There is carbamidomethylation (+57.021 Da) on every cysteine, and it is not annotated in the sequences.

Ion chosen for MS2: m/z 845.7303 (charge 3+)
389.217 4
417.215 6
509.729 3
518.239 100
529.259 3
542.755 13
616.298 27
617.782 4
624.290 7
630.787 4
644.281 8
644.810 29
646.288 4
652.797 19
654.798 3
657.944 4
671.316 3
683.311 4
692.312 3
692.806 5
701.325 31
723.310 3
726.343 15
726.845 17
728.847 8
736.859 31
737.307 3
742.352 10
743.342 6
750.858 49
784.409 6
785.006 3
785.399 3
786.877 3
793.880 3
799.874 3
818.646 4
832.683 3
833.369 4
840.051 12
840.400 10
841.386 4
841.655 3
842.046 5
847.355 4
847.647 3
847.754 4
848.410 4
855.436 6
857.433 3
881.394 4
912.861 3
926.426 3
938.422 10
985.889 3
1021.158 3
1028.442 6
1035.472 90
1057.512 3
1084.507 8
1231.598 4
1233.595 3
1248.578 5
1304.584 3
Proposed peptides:
1) GITHFDLANN(+0.98)YGPVPGSAEENFGK	tentative, 60%
2) GITHFDLAN(+0.98)NYGPVPGSAEENFGK	doubtful, 30%
Assigned peaks for the leading candidate: 881.394 -> y8 | 938.422 -> y9 | 1035.472 -> y10 | 518.239 -> y10++ | 1231.598 -> y12 | 616.298 -> y12++ | 644.810 -> y13++ | 726.343 -> y14++ | 671.316 -> b6 | 784.409 -> b7 | 855.436 -> b8 | 1084.507 -> b10 | 542.755 -> b10++ | 624.290 -> b11++ | 1304.584 -> b12 | 652.797 -> b12++ | 701.325 -> b13++ | 750.858 -> b14++ | 509.729 -> y10-NH3++ | 644.281 -> b12-NH3++ | 692.312 -> b13-H2O++ | 692.806 -> b13-NH3++ | 742.352 -> b14-NH3++ | 840.051 -> p-NH3+++ | 417.215 -> int(YGPV) | 726.845 -> y14++ 13C

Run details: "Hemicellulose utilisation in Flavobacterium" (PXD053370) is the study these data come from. The sample analysed here came from Flavobacterium sp. F52. Sample conditions: strain: DSM2064 (UW101); material: whole cells; medium: minimal A medium with glucose. Digested with trypsin. The measurements were made on Orbitrap Fusion.